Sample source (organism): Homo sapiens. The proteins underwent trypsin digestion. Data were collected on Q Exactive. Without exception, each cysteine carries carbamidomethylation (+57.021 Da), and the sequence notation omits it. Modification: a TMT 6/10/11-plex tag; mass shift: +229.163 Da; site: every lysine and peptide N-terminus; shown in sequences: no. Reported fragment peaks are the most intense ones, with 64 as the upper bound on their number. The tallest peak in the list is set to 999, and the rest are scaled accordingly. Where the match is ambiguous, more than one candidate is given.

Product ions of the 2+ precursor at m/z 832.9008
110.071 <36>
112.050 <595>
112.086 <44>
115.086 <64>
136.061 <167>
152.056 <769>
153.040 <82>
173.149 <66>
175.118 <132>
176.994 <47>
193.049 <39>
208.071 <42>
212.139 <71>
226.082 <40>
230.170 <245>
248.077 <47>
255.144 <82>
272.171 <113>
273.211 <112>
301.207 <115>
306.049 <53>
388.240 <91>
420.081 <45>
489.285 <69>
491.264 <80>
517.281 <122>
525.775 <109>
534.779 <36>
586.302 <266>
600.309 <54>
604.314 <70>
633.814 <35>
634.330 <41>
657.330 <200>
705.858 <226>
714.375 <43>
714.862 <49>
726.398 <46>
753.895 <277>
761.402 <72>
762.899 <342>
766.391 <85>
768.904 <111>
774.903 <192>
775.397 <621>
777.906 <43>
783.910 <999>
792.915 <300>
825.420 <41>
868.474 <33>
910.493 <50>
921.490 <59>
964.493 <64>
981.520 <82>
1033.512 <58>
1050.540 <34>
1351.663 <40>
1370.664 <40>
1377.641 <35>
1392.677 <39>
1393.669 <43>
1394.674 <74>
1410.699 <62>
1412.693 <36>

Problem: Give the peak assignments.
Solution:
y1	175.118
y2	272.171
y6	600.309
y7	657.330
y10	981.520
y10 2+	491.264
b1	301.207
b2	388.240
b3	517.281
y2-NH3	255.144
y10-NH3	964.493
y11-H3PO4	1050.540
y11-H3PO4 2+	525.775
y13-H3PO4 2+	633.814
b4-H3PO4	586.302
b7-H3PO4	910.493
a1	273.211
a3	489.285
p-H3PO4 2+	783.910
immonium R-NH3	112.086
whole tag	230.170

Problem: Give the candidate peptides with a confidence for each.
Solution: {"ASES(ph)PARGPSGSPR": "99%"}

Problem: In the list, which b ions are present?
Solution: b1, b2 and b3.

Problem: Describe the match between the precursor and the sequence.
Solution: By calculation the m/z is 832.9014, which means an error of -0.7 ppm.

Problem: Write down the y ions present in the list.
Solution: y1, y2, y6, y7 and y10.